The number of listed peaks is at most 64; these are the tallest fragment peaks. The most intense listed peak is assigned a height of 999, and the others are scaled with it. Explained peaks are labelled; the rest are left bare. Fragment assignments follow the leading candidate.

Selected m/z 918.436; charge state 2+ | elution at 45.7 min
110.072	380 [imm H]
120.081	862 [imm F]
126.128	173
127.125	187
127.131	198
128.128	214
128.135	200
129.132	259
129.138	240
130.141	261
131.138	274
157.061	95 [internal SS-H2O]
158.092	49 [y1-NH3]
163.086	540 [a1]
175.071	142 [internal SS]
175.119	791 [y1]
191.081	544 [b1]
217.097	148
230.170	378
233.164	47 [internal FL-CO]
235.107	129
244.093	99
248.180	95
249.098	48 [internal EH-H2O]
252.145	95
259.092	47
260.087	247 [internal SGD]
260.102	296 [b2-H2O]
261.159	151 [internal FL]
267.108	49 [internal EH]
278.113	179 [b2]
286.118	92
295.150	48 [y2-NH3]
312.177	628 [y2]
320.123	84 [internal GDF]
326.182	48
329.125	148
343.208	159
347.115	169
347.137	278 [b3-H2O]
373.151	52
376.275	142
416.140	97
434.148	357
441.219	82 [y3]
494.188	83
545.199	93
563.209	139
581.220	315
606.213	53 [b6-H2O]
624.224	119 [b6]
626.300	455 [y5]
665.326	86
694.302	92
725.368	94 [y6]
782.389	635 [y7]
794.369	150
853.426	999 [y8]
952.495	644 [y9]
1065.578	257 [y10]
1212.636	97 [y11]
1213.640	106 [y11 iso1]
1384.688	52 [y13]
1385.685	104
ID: (+43.01)-FSSSGDFLVAGVGQEHR [very strong, 99%]
Mods: carbamylation on the N-terminus
Molecular formula: C79H118N24O27
Theoretical neutral mass: 1834.8598 Da
From protein: U3 small nucleolar RNA-interacting protein 2 (RRP9, O43818)
Protein positions: 429-445
Observed mass: 1834.857 Da
Order not shown by the fragments: G5-D6, G13-Q14

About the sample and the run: Source species: Homo sapiens. Sample conditions: strain: U1810; material: lung cancer cell line cells; time: 32 h after transfection; method: TMT-10plex, HiRIEF, Q Exactive. Protease: trypsin. Fragmented by HCD.